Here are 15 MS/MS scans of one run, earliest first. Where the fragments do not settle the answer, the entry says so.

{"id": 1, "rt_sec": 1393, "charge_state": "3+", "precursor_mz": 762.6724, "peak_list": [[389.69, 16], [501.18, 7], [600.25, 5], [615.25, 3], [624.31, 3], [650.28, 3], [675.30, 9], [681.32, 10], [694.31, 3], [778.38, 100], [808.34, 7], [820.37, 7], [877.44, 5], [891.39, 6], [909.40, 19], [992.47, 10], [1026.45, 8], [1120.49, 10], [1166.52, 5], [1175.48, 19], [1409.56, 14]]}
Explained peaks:
- y7, 778.38
- b9, 909.40
- y7^2+, 389.69
- b13, 1409.56
- y9, 992.47
- b11, 1120.49
- y6, 681.32
- b7-H2O, 675.30
- y19^2+, 1026.45
- b8, 808.34
- int(PNC[+71.0371]D), 501.18
- b9-H2O, 891.39
- y10, 1166.52
- y8, 877.44
- y5, 624.31
Match: AYGSGKEDTPNC[+71.0371]DVPGFENSK [40%]

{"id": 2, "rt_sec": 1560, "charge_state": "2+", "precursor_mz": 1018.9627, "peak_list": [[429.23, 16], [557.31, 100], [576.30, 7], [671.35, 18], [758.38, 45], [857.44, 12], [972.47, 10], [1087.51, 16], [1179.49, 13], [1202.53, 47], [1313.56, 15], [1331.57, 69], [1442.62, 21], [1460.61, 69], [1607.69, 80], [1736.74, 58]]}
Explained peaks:
- y5, 557.31
- y14, 1607.69
- y12, 1331.57
- y13, 1460.61
- y15, 1736.74
- y11, 1202.53
- y7, 758.38
- y13-H2O, 1442.62
- y6, 671.35
- b4, 429.23
- y10, 1087.51
- y12-H2O, 1313.56
- b10, 1179.49
- y8, 857.44
- y9, 972.47
- b5, 576.30
Match: TVVEFEEDDDVSNPQQGK selected as M+1 [99%]
Molecular formula: C85H130N22O36; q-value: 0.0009; Source protein: 2S seed storage protein 5 (SESA5, Q9FH31)

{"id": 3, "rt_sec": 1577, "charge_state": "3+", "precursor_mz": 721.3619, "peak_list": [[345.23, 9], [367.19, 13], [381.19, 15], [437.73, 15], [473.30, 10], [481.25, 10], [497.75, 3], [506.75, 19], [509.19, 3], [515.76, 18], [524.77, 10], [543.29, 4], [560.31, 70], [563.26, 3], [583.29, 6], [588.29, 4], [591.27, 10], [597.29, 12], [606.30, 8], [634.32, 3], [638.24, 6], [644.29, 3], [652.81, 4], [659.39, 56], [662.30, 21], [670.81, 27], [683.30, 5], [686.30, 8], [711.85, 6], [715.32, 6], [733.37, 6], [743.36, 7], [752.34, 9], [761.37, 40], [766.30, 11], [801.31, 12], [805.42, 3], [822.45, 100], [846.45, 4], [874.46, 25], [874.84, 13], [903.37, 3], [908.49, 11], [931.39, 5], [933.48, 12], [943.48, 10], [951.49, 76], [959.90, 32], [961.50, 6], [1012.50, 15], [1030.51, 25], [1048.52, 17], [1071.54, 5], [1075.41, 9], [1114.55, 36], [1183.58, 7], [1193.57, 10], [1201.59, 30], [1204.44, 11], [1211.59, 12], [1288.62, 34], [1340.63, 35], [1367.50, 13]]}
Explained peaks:
- y7, 822.45
- y8, 951.49
- y5, 560.31
- y6, 659.39
- b8, 761.37
- y9, 1114.55
- b13, 1340.63
- y11, 1288.62
- y10, 1201.59
- b13^2+, 670.81
- b9, 874.46
- b11-H2O, 1030.51
- b7, 662.30
- b11-H2O^2+, 515.76
- b11, 1048.52
- b9^2+, 437.73
- b8^2+, 381.19
- y8-H2O, 933.48
- b12-H2O^2+, 597.29
- b12, 1211.59
- b10-H2O, 943.48
- b12-H2O, 1193.57
- b11^2+, 524.77
- b6, 591.27
- b10^2+, 481.25
- y3, 345.23
- b14^2+, 752.34
- b12^2+, 606.30
- y10-H2O, 1183.58
- b8-H2O, 743.36
- b10, 961.50
- a8, 733.37
- y5-NH3, 543.29
- y7-NH3, 805.42
- b7-H2O, 644.29
Match: GTGTHHAVLSSYEYVSQGLR [99%]
Molecular formula: C94H144N28O31; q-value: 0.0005

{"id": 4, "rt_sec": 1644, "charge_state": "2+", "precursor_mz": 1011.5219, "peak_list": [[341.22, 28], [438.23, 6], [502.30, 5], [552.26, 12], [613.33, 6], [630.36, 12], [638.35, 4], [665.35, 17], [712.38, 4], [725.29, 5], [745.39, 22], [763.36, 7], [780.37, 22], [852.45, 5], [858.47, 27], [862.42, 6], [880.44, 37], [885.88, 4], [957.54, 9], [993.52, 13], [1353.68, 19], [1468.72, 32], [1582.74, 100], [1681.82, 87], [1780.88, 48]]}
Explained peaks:
- y14, 1582.74
- y15, 1681.82
- y16, 1780.88
- y13, 1468.72
- b3, 341.22
- y7, 858.47
- y6, 745.39
- y12, 1353.68
- y5, 630.36
- y8, 957.54
- y5-NH3, 613.33
- y4, 502.30
Match: IQVVNDN[-17.0265]GQNVLDQQVQK [35%]; or IQVVNDNGQN[-17.0265]VLDQQVQK [35%]
Same sequence; the site is what is uncertain.

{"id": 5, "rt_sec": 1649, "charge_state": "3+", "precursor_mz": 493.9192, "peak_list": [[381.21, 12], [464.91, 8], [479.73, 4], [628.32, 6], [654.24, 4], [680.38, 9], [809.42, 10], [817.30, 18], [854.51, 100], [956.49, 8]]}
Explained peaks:
- y3, 381.21
- y6, 809.42
- y5, 680.38
- y11^3+, 464.91
- y7, 956.49
- y10^2+, 628.32
Match: SHGNKFEWISFK [90%]
Molecular formula: C70H98N18O18; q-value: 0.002

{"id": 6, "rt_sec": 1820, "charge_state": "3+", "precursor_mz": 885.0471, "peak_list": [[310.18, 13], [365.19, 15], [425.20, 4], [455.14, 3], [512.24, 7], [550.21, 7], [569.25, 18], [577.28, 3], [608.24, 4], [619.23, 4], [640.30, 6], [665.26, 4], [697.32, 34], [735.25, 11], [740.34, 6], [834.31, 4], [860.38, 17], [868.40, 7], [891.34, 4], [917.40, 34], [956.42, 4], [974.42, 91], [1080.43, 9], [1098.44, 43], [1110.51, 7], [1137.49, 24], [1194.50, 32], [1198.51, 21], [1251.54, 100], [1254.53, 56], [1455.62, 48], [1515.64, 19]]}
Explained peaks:
- y13, 1251.54
- y10, 974.42
- y15, 1455.62
- y9, 917.40
- y7, 697.32
- y12, 1194.50
- y11, 1137.49
- b10, 1198.51
- y8, 860.38
- b3, 365.19
- y2, 310.18
- int(PN[+0.9840]YEDD), 735.25
- b9^2+, 550.21
- y4, 512.24
- y6, 640.30
- b6, 740.34
- y10-H2O, 956.42
- y3, 425.20
- b5, 577.28
Match: VHQPN[+0.9840]YEDDVGFGGYGGYGAGSDYK [75%]; or VHQPNYEDDVGFGGYGGYGAGSDYK selected as M+1 [15%]
Either deamidation, or the instrument picked a heavier isotope.
Source protein: Oleosin 20.3 kDa (OL2, Q42431)

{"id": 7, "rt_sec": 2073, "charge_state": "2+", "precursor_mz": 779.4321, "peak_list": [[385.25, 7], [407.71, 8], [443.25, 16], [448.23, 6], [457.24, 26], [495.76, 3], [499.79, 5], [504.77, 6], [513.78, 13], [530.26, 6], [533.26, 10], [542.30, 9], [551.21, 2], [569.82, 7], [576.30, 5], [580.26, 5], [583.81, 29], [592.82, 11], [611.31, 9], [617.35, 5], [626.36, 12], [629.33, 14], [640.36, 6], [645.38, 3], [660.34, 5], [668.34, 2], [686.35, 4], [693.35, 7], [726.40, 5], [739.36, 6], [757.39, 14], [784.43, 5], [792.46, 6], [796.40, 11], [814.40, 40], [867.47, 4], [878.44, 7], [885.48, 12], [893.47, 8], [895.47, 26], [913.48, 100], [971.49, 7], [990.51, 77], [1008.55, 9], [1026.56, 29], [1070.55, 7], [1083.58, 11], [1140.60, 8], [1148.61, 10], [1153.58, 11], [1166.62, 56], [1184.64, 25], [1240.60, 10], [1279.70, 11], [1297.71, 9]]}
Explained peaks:
- b10, 913.48
- b13-H2O, 1166.62
- b9, 814.40
- b11, 1026.56
- b13-H2O^2+, 583.81
- b10^2+, 457.24
- b10-H2O, 895.47
- b13, 1184.64
- b8, 757.39
- b6, 629.33
- b11^2+, 513.78
- a10, 885.48
- b12, 1083.58
- b9-H2O, 796.40
- b14-H2O, 1279.70
- b13^2+, 592.82
- b11-H2O, 1008.55
- b12^2+, 542.30
- b14, 1297.71
- b6-H2O, 611.31
- b9^2+, 407.71
- int(IGTI), 385.25
- b14-H2O^2+, 640.36
- b5, 530.26
- b11-H2O^2+, 504.77
- b8-H2O, 739.36
- b10-H2O^2+, 448.23
- b7, 686.35
- y6, 645.38
- b7-H2O, 668.34
Match: EGGK[+57.0215]TVGAGVIGTILE [50%]; or E[+57.0215]GGKTVGAGVIGTILE [15%]; or [+57.0215]-EGGKTVGAGVIGTILE [5%]
Same sequence; the site is what is uncertain.

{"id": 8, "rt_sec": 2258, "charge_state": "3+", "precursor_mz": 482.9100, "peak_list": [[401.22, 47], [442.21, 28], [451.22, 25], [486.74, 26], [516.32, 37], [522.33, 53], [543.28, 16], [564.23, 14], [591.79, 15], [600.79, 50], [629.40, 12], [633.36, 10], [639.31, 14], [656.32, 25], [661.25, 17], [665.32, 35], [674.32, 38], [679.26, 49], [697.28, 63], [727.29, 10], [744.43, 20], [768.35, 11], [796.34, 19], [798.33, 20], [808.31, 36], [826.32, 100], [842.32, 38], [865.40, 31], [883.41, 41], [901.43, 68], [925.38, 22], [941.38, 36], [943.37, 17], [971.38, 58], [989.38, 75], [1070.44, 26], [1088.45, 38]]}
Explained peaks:
- y7, 901.43
- y4, 522.33
- y10^2+, 600.79
- y7-H2O, 883.41
- b9, 1088.45
- y11^2+, 674.32
- y11-H2O^2+, 665.32
- y7-H2O^2+, 442.21
- b9-H2O, 1070.44
- y8^2+, 486.74
- y7^2+, 451.22
- b8, 925.38
- b7, 796.34
- y9^2+, 543.28
- y10-H2O^2+, 591.79
- a7, 768.35
- y5-H2O, 633.36
Match: VFDLAPEEYVLK + an aluminium ion in place of three protons (+23.958 Da) (site open) [90%]

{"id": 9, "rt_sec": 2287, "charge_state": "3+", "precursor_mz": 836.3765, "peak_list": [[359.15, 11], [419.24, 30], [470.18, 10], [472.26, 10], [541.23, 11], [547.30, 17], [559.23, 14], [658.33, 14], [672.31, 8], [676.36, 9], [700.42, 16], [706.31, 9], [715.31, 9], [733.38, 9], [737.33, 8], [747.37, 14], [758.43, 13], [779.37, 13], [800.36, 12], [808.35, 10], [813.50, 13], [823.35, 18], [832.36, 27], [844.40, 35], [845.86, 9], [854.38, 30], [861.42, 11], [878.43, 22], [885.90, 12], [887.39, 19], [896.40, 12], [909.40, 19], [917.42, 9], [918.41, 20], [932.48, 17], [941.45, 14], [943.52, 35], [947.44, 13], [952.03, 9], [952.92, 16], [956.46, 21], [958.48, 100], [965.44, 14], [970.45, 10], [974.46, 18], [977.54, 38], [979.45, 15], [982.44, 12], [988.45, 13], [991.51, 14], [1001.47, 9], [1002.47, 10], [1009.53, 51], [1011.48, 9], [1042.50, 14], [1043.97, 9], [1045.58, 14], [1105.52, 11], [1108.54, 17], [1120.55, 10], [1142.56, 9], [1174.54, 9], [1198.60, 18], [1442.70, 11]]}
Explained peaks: no ion series assigned
Match: not identified

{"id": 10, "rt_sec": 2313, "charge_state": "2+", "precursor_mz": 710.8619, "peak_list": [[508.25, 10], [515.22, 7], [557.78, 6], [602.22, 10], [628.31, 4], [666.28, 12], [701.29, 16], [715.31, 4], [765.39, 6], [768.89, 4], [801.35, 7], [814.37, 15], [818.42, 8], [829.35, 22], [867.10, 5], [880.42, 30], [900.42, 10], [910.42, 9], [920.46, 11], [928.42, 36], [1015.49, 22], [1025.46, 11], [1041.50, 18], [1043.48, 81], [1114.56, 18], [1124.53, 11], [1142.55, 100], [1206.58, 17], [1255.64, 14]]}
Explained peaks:
- b10, 1142.55
- b9, 1043.48
- b8, 880.42
- a9, 1015.49
- a10, 1114.56
- y10, 1206.58
- b11, 1255.64
- b10-H2O, 1124.53
- b9-H2O, 1025.46
- int(HDYV), 515.22
- b7, 765.39
- b11^2+, 628.31
Match: TINIGEHDYVLF [99%]
Molecular formula: C66H97N15O20; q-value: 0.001; Source protein: Pollen Ole e 1 allergen and extensin family protein (At2g34700, A0A178W0Z3)

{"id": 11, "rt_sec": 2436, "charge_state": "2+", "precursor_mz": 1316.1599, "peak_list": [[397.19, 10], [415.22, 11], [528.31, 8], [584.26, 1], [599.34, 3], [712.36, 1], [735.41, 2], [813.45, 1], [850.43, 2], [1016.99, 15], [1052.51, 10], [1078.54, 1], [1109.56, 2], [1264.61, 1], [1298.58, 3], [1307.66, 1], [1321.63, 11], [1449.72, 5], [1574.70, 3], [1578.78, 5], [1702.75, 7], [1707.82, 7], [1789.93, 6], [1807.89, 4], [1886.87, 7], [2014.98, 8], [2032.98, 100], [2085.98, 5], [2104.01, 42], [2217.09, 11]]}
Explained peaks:
- y18, 2032.98
- y19, 2104.01
- y18^2+, 1016.99
- y20, 2217.09
- y12, 1321.63
- b4, 415.22
- y19^2+, 1052.51
- b5, 528.31
- y18-H2O, 2014.98
- y15, 1707.82
- y13, 1449.72
- y19-H2O, 2085.98
- y14, 1578.78
- b6, 599.34
- y6, 735.41
- y7, 850.43
- int(PEVEEK), 712.36
- y9, 1078.54
- int(PEVEE), 584.26
- y11, 1264.61
Match: [+42.0106]-ASTLIAPEVEEKGGEVEDFEQLAK [35%]

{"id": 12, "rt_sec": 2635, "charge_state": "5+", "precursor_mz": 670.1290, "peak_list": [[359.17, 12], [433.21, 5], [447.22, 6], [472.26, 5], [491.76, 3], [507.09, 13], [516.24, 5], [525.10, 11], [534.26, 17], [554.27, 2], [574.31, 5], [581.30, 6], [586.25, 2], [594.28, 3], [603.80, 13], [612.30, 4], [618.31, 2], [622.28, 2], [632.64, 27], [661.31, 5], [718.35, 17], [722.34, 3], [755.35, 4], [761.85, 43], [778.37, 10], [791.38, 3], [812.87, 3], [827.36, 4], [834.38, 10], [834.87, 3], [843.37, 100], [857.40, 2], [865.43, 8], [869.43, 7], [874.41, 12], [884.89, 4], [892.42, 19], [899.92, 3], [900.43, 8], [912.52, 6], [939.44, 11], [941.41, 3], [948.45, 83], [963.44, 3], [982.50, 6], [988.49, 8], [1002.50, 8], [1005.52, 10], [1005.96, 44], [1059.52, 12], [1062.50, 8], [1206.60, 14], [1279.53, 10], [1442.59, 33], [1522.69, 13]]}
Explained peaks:
- y14^2+, 843.37
- y16^2+, 948.45
- y17^2+, 1005.96
- y13^2+, 761.85
- y16^3+, 632.64
- b7, 892.42
- b4, 534.26
- y10, 1206.60
- y10^2+, 603.80
- y13, 1522.69
- int(PFN), 359.17
- b7-H2O, 874.41
- y9, 1059.52
- y16-H2O^2+, 939.44
- b8, 1005.52
- y14-H2O^2+, 834.38
- b6, 778.37
- y8, 1002.50
- y18^2+, 1062.50
- b8-NH3, 988.49
- y7, 865.43
- y5, 581.30
- y11^2+, 661.31
- b4-H2O, 516.24
- b3, 433.21
- y15^2+, 899.92
- y14-NH3^2+, 834.87
Match: TLW[+31.9898]TPFNLFAIDPIYSNDFGHFHEAHPK [85%]
Molecular formula: C159H216N38O43; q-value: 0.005

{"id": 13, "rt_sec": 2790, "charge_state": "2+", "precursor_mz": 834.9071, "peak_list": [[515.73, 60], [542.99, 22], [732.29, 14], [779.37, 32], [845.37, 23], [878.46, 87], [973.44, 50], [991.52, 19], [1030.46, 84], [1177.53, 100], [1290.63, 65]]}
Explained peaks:
- b11, 1177.53
- b10, 1030.46
- b12, 1290.63
- b9, 973.44
- b8, 845.37
- b7, 732.29
Match: LADNC[+57.0215]TGLQGFLVFN [80%]

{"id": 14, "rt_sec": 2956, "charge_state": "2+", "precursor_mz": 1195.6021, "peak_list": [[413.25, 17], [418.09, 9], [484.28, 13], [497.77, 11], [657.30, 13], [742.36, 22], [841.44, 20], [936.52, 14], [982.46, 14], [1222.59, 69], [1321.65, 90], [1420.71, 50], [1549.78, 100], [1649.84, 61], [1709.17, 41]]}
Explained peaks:
- y13, 1549.78
- y11, 1321.65
- y10, 1222.59
- y12, 1420.71
- b7, 742.36
- b8, 841.44
- b4, 413.25
- b5, 484.28
Match: VAEIAEEVEVVEIEDFEELAK [90%]
Molecular formula: C106H168N22O40; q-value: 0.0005

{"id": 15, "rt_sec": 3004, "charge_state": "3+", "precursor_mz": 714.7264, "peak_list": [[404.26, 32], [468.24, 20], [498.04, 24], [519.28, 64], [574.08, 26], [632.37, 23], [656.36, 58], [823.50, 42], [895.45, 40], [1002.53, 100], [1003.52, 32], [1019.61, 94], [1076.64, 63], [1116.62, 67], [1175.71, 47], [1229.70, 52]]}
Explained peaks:
- y9, 1116.62
- y4, 519.28
- y10, 1229.70
- b9-H2O, 895.45
- y3, 404.26
- y8, 1003.52
- y5, 632.37
Match: IATVEQAAELIEELIN[+0.9840]EKK [90%]
Molecular formula: C94H160N22O34; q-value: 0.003; Source protein: Acyl carrier protein 1, chloroplastic (ACP1, P11829)

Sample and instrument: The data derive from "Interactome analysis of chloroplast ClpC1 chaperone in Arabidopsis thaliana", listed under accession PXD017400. The sample material stems from Arabidopsis thaliana. In vivo substrate trapping of the chloroplast chaperone CLPC1 in Arabidopsis thaliana. Rosette leaf extracts from plants expressing STREPII-tagged CLPC1 wild type or a Walker B trap mutant were affinity purified and analysed by gel-slice LC-MS/MS to find enriched interactors. Strep-Tactin XT affinity purification, SDS-PAGE, 6 gel slices per lane, in-gel trypsin digestion, nanoLC C18 100 min gradient, Q Exactive data-dependent MS/MS. Sample conditions: material: rosette leaf, StrepTactin affinity eluate. Proteolysis: trypsin. Instrument: Q Exactive.